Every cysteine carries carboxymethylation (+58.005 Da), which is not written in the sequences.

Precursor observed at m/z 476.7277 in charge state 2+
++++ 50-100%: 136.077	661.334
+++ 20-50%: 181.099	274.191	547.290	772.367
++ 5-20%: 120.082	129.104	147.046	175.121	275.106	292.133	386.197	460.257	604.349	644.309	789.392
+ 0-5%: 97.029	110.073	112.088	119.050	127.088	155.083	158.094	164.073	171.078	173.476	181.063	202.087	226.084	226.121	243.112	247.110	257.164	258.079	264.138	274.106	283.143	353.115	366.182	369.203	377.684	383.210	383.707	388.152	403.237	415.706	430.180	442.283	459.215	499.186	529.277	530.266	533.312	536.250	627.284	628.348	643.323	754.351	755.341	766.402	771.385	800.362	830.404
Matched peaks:
175.121 y1
274.191 y2
403.237 y3
460.257 y4
547.290 y5
661.334 y6
789.392 y7
292.133 b2
158.094 y1-NH3
257.164 y2-NH3
529.277 y5-H2O
530.266 y5-NH3
643.323 y6-H2O
644.309 y6-NH3
771.385 y7-H2O
772.367 y7-NH3
386.197 y7-H2O(2+)
275.106 b2-NH3
264.138 a2
243.112 int QN
274.106 int SGE
388.152 int NSGE
112.088 Imm-R-NH3
136.077 Imm-Y
Best candidate: YQNSGEVR [99%]
Formula: C39H61N13O15
Theoretical neutral mass: 951.4410 Da
Bonds covered: 7 of 7
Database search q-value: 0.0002
Measured neutral mass: 951.441 Da
Residues the ladder does not order: none

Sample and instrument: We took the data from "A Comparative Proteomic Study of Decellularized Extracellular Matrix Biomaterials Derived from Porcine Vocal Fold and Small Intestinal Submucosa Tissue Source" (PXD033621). The sample was taken from Sus scrofa. Recorded for this sample: material: small intestinal submucosa; treatment: decellularized (commercial). Digest: trypsin. The peptides were measured on Orbitrap Fusion.